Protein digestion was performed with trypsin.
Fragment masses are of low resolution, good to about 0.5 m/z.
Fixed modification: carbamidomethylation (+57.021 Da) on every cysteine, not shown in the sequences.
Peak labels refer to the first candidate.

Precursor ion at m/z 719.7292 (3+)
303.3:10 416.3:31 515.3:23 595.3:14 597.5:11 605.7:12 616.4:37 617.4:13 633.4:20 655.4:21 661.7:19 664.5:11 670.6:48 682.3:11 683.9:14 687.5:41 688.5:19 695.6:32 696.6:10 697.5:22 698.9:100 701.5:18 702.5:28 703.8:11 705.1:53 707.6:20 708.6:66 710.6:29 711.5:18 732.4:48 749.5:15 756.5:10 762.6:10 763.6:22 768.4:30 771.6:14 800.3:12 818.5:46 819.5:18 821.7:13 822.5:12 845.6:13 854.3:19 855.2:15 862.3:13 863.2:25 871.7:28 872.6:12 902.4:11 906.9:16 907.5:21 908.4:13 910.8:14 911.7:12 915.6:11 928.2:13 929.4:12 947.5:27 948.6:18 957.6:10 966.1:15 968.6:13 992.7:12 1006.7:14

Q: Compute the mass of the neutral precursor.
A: Using (m/z − 1.00728) × 3, the mass is 2156.166 Da.

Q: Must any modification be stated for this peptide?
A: Nope.

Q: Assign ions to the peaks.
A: 670.6 [b12++] | 818.5 [y7+] | 687.5 [y6+] | 616.4 [y5+] | 695.6 [y12++] | 416.3 [y3+] | 768.4 [b7+] | 871.7 [b16++] | 947.5 [y8+] | 515.3 [y4+] | 697.5 [b6+] | 688.5 [y6+ M+1] | 948.6 [y8+ M+1] | 819.5 [y7+ M+1] | 966.1 [y17++] | 595.3 [y10++] | 771.6 [b14++ or y14-H2O++] | 968.6 [b9+] | 617.4 [y5+ M+1] | 928.2 [b17++] | 303.3 [y2+]

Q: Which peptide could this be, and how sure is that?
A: LLKNEVASLNQEMATVLQR, probability 0.99

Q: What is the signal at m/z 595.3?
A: m/z 595.3 is labelled y10++, which refers to the last 10 residues (NQEMATVLQR), charge 2+.

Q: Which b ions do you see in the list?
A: b6, b7, b9, b12, b16 and b17.

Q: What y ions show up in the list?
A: y2, y3, y4, y5, y6, y7, y8, y10, y12 and y17.

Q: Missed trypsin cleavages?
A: Yes, 1: after K3.